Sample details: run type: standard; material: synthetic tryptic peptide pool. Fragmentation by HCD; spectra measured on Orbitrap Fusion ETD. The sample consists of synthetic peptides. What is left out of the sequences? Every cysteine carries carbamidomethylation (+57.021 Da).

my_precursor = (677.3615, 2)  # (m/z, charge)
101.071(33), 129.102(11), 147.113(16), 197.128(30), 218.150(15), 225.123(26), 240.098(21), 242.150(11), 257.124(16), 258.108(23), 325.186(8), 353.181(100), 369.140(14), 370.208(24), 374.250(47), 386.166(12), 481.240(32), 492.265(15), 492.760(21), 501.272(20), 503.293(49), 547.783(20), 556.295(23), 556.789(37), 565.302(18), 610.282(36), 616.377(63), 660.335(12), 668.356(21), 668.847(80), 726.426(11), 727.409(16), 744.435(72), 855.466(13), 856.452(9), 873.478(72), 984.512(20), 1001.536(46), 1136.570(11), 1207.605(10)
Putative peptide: [-17.0265]-QLQQEQLERAK
Confidence: confident
Mass error: +2.7 ppm | Intensity explained: 96% | Backbone bonds with an ion: 9 of 10 | Neutral mass: 1352.708 Da | Residues the ladder does not order: Q1-L2
Identified fragments:
immonium Q	101.071
y1-18	129.102
y1	147.113
a2	197.128
y2	218.150
b2	225.123
internal QE-18	240.098
internal LQ	242.150
internal QQ	257.124
internal QE	258.108
a3	325.186
b3	353.181
internal LQQ	370.208
y3	374.250
internal QQE	386.166
b4	481.240
y8-18^2	492.265
y8-17^2	492.760
y8^2	501.272
y4	503.293
y9-18^2	556.295
y9-17^2	556.789
y9^2	565.302
b5	610.282
y5	616.377
p-18^2	668.356
p-17^2	668.847
y6-18	726.426
y6-17	727.409
y6	744.435
y7-18	855.466
y7-17	856.452
y7	873.478
y8-17	984.512
y8	1001.536
b9	1136.570
b10	1207.605